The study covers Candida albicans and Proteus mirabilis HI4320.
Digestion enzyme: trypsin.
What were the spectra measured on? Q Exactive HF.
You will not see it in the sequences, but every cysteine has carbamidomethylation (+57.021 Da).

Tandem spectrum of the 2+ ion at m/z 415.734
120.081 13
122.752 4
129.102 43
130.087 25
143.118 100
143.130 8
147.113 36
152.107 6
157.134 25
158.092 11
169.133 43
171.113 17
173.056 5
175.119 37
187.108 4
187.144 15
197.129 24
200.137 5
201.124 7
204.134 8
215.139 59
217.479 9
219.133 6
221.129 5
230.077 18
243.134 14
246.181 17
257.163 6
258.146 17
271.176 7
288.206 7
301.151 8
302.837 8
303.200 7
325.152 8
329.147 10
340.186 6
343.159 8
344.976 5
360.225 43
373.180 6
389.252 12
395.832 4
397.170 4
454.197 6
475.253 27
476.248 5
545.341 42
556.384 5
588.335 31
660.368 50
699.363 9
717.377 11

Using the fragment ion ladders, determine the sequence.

The 2+ precursor at m/z 415.734 corresponds to a neutral mass of 829.453 Da.

y ions read from the C-terminal end; the starting point is water plus a proton (19.018):
y1 147.113: +128.095 = K
y2 246.181: +99.068 = V
y3 303.200: +57.019 = G
y4 360.225: +57.025 = G
y5 475.253: +115.028 = D
y6 588.335: +113.082 = L/I
y7 717.377: +129.042 = E
Last y ion to MH+: 113.08 = L/I

So the match is LEIDGGVK, and its mass works out to 829.455 Da. Telling L from I takes more than these masses.

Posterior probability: 99%
Peaks accounted for: 129.10 y1-18, 130.09 y1-17, 147.11 y1, 215.14 a2, 230.08 DGG internal, 243.13 b2, 246.18 y2, 303.20 y3, 329.15 DGGV internal, 343.16 IDGG internal, 360.23 y4, 475.25 y5, 588.34 y6, 699.36 y7-18, 717.38 y7